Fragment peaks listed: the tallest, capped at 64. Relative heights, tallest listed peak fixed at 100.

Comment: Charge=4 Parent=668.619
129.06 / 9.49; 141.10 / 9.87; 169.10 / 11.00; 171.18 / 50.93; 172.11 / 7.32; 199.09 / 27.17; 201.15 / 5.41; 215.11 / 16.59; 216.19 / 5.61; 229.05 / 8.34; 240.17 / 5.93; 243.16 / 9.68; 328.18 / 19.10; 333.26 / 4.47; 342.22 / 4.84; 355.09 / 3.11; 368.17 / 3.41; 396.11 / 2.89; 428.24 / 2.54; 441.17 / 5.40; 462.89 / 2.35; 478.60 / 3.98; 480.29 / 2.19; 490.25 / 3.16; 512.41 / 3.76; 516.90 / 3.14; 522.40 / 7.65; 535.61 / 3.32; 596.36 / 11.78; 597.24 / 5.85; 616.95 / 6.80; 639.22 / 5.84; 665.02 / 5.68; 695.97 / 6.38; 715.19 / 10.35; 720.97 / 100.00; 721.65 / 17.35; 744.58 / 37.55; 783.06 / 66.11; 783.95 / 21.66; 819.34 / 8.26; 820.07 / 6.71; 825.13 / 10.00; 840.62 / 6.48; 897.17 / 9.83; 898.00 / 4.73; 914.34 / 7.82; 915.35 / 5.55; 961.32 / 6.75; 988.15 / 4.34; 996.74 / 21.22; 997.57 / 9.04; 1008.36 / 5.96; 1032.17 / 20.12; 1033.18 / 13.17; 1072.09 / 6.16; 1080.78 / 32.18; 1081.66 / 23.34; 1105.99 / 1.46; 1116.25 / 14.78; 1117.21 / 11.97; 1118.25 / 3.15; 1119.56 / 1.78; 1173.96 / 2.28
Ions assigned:
y3	333.26
y13^2+	783.06
y14^2+	840.62
y15^2+	897.17
y16^2+	961.32
y17^2+	996.74
y18^2+	1032.17
y19^2+	1080.78
y19^3+	720.97
y20^2+	1116.25
y20^3+	744.58
y22^3+	825.13
b2	199.09
b3	328.18
b4	441.17
b5	512.41
y1-18	129.06
y2-17	229.05
a2	171.18
Possible peptides:
1. VVEIAPAAQLDPQLRDRLTHDSVK, probability 0.99
Molecular formula: C116H195N35O37 | Share of listed intensity explained: 59% | Backbone bonds with an ion: 11 of 23 | Measured neutral mass: 2670.447 Da | Order not shown by the fragments: P12-D21, S22-K24

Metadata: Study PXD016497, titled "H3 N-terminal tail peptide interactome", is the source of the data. The analysed material came from Xenopus laevis. Sample details: material: egg extract; extract: biotinylated H3.3 N-terminal tail peptide pull-down, streptavidin beads. The digesting enzyme was trypsin. How were the spectra acquired? On Orbitrap Fusion, using HCD. Expect fragment mass errors of up to 0.5 m/z.